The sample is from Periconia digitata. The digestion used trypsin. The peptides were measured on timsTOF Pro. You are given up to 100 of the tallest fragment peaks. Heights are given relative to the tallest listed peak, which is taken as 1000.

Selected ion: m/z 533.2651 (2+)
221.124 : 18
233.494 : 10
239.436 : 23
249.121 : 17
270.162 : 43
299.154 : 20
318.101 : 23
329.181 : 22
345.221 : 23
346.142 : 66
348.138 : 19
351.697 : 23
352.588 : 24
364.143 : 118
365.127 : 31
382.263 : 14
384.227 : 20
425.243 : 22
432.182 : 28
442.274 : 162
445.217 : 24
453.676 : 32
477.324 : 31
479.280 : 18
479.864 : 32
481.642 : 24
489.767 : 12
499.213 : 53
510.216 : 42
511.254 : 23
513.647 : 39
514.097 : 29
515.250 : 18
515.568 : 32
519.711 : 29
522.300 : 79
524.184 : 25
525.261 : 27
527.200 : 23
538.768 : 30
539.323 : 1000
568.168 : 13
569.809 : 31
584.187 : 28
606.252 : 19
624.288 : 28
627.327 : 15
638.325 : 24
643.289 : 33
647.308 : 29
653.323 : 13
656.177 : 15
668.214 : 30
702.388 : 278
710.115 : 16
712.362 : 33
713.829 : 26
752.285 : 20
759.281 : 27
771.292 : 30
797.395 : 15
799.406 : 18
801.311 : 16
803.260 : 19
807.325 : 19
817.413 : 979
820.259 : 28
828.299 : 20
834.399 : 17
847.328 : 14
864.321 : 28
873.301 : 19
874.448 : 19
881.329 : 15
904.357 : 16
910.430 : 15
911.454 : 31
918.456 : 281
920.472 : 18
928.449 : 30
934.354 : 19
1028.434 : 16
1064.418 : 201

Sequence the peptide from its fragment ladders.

The precursor at m/z 533.2651, charge 2+, has a neutral mass of 1064.516 Da.

Here is the y series, read from the C-terminus and starting from water plus a proton (19.018):
y(n) 345.221: +326.203 = residues not identified by this step
y(n) 442.274: +97.053 = P
y(n) 539.323: +97.049 = P
y(n) 702.388: +163.065 = Y
y(n) 817.413: +115.025 = D
y(n) 918.456: +101.043 = T
From: last y ion; to: whole peptide (MH+); difference: 147.07 = F

b series from the N-terminal end, starting value H+ (1.007):
b2 249.121: +248.114 = possibly F + T (order not shown)
b3 364.143: +115.022 = D
b(n) 834.399: +470.256 = residues not identified by this step
Remaining mass between the last b ion and MH+ - H2O: 213.11 = possibly G + R, or N + V (order not shown)

From b 834.399, y 345.221 and the neutral mass: 113.09 = L/I

What the steps support is FTDYPPL(213.11 Da); they leave the rest open. L is written for L/I.

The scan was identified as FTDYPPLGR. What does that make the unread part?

213.11: GR, 213.123 by calculation
Whole peptide: calculated 1064.529 Da, measured 1064.516.

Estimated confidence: almost certain, 99%
Ion assignments: 539.323 y5, 817.413 y7, 918.456 y8, 702.388 y6, 442.274 y4, 364.143 b3, 522.300 y5-NH3, 270.162 y5²⁺, 345.221 y3, 351.697 y6²⁺, 425.243 y4-NH3, 606.252 b5-H2O, 221.124 a2, 799.406 y7-H2O, 834.399 b7, 249.121 b2